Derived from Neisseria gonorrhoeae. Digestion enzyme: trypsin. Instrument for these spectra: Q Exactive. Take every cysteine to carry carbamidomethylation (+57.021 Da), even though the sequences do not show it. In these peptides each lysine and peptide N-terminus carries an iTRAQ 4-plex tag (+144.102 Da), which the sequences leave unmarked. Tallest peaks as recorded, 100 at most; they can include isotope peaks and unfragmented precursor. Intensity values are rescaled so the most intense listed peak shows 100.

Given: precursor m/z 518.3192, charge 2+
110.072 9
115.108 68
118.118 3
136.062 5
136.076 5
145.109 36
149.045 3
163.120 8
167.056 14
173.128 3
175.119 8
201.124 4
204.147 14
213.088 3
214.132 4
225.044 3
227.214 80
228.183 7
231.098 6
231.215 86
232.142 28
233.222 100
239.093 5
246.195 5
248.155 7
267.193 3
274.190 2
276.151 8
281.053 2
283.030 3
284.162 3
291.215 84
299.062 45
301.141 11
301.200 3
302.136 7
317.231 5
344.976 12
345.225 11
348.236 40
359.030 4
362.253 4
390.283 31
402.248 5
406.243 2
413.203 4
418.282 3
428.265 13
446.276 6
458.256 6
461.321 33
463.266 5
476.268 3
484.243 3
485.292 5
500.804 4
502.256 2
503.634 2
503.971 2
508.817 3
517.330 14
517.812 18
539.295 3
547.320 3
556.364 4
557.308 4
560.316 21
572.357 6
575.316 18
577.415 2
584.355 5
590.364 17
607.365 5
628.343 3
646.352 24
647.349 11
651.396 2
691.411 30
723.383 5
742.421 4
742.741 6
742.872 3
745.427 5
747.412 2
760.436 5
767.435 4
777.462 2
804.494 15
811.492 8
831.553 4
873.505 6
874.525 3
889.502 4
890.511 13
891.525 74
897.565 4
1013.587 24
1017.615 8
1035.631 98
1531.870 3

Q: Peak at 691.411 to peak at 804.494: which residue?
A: Taking the difference yields 113.083, in agreement with leucine or isoleucine (L/I), residue mass 113.084.

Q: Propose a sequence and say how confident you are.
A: SLTEAVK
Match confidence: 99%

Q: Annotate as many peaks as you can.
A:
* 115.108 = tag reporter
* 145.109 = whole tag
* 204.147 = a1
* 232.142 = b1
* 274.190 = y1-17
* 291.215 = y1
* 302.136 = int TEA
* 317.231 = a2
* 345.225 = b2
* 390.283 = y2
* 418.282 = a3
* 428.265 = b3-18
* 446.276 = b3
* 461.321 = y3
* 547.320 = a4
* 557.308 = b4-18
* 572.357 = y4-18
* 575.316 = b4
* 590.364 = y4
* 628.343 = b5-18
* 646.352 = b5
* 691.411 = y5
* 745.427 = b6
* 804.494 = y6
* 1035.631 = parent

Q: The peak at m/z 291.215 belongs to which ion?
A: m/z 291.215 corresponds to y1, i.e. the last residue (K), charge 1+.